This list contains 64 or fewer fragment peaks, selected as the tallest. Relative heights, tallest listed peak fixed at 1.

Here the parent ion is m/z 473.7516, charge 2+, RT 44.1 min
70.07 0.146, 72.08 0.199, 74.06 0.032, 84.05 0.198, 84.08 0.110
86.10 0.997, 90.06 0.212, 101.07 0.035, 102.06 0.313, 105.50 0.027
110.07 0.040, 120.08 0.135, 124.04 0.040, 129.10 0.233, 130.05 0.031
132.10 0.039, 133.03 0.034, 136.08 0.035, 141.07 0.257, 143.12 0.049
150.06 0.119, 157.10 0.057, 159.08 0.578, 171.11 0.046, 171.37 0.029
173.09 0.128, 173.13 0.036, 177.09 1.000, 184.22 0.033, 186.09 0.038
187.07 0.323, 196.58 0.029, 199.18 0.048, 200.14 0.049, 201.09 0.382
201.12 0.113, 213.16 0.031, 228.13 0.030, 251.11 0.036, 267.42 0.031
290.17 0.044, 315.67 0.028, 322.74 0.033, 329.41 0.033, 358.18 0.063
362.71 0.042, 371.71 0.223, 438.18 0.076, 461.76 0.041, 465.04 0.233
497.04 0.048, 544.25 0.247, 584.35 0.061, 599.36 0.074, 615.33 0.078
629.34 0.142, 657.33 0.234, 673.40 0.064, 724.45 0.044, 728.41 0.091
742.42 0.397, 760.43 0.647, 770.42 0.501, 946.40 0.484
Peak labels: y1 +A 90.06 | y2 +S 177.09 | y3 +L 290.17 | y6 +NRL 673.40 | y7 +S 760.43 | b2 +GE 187.07 | b5 +SNR 544.25 | b6 +L 657.33 | b7 +L 770.42 | y7-H2O 742.42 | y7-H2O^2 371.71 | a2 159.08 | a6 629.34 | int(LS-CO) 173.13 | int(LS) 201.12 | int(SNR) 358.18 | immonium E-H2O 84.05 | immonium L/I 86.10 | immonium E 102.06
Sequence: GESNRLLSA
Estimated confidence: 99%
Mods: none
Elemental formula: C38H67N13O15
Theoretical neutral mass: 945.4880 Da
Share of listed intensity explained: 62%
Bonds covered: 6 of 8
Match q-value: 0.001
Protein: Rap1 GTPase-GDP dissociation stimulator 1 (RAP1GDS1, P52306)
Protein positions: 464-472
Taxon: Homo sapiens

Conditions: Material from Homo sapiens was analysed. Experimental condition: material: ovarian tumor tissue; clinical group: high-grade serous ovarian carcinoma; extract: MHC class I immunoprecipitated peptides (W6/32). Protease: none. Instrument | Q Exactive HF.